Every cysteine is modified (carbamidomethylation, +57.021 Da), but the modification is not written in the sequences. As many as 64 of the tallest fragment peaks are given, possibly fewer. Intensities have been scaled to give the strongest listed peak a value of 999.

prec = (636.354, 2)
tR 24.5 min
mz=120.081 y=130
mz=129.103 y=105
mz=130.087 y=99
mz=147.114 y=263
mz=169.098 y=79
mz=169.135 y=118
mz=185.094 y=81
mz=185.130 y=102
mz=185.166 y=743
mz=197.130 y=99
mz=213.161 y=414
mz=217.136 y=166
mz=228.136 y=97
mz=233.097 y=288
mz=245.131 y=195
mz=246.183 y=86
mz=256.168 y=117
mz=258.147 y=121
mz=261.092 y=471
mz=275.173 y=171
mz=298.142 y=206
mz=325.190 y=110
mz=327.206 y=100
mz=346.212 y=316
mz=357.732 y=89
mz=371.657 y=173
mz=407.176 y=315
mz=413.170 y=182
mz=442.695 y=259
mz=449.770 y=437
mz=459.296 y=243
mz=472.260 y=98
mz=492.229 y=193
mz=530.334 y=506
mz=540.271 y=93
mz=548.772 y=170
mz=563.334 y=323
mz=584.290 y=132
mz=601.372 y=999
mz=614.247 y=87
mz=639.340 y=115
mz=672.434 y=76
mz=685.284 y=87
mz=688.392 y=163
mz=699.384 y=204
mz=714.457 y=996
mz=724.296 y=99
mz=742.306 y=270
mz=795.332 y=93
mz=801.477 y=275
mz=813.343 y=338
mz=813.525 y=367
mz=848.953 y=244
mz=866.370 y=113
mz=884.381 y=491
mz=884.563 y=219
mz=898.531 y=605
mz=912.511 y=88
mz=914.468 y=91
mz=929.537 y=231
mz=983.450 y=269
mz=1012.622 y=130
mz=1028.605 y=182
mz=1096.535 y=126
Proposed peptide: EMIPEALEVLK
Est. probability: 0.98
Alternative assignments: none found
Molecular formula: C57H98N12O18S | Matched intensity: 18% | From protein: Phosphoribosylaminoimidazole carboxylase (ADE2, P21264) | Protein positions: 166-176 | Measured neutral mass: 1270.693 Da | Residues whose order the peaks leave open: E1-M2, A6-L10
Annotated peaks:
mz=120.081 y=130 id=n/a
mz=129.103 y=105 id=y1-H2O
mz=130.087 y=99 id=y1-NH3
mz=147.114 y=263 id=y1
mz=169.098 y=79 id=n/a
mz=169.135 y=118 id=n/a
mz=185.094 y=81 id=n/a
mz=185.130 y=102 id=n/a
mz=185.166 y=743 id=n/a
mz=197.130 y=99 id=n/a
mz=213.161 y=414 id=n/a
mz=217.136 y=166 id=n/a
mz=228.136 y=97 id=n/a
mz=233.097 y=288 id=a2
mz=245.131 y=195 id=n/a
mz=246.183 y=86 id=n/a
mz=256.168 y=117 id=n/a
mz=258.147 y=121 id=n/a
mz=261.092 y=471 id=b2
mz=275.173 y=171 id=n/a
mz=298.142 y=206 id=n/a
mz=325.190 y=110 id=n/a
mz=327.206 y=100 id=n/a
mz=346.212 y=316 id=n/a
mz=357.732 y=89 id=n/a
mz=371.657 y=173 id=n/a
mz=407.176 y=315 id=n/a
mz=413.170 y=182 id=n/a
mz=442.695 y=259 id=n/a
mz=449.770 y=437 id=y8^2
mz=459.296 y=243 id=n/a
mz=472.260 y=98 id=n/a
mz=492.229 y=193 id=n/a
mz=530.334 y=506 id=n/a
mz=540.271 y=93 id=n/a
mz=548.772 y=170 id=n/a
mz=563.334 y=323 id=n/a
mz=584.290 y=132 id=n/a
mz=601.372 y=999 id=n/a
mz=614.247 y=87 id=n/a
mz=639.340 y=115 id=n/a
mz=672.434 y=76 id=y6
mz=685.284 y=87 id=n/a
mz=688.392 y=163 id=n/a
mz=699.384 y=204 id=n/a
mz=714.457 y=996 id=n/a
mz=724.296 y=99 id=n/a
mz=742.306 y=270 id=n/a
mz=795.332 y=93 id=n/a
mz=801.477 y=275 id=y7
mz=813.343 y=338 id=n/a
mz=813.525 y=367 id=n/a
mz=848.953 y=244 id=n/a
mz=866.370 y=113 id=n/a
mz=884.381 y=491 id=n/a
mz=884.563 y=219 id=n/a
mz=898.531 y=605 id=y8
mz=912.511 y=88 id=n/a
mz=914.468 y=91 id=n/a
mz=929.537 y=231 id=n/a
mz=983.450 y=269 id=n/a
mz=1012.622 y=130 id=n/a
mz=1028.605 y=182 id=n/a
mz=1096.535 y=126 id=n/a

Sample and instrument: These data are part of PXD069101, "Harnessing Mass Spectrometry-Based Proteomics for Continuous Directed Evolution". The origin of the sample is Saccharomyces cerevisiae. Digestion: trypsin. For these spectra the fragmentation method was HCD.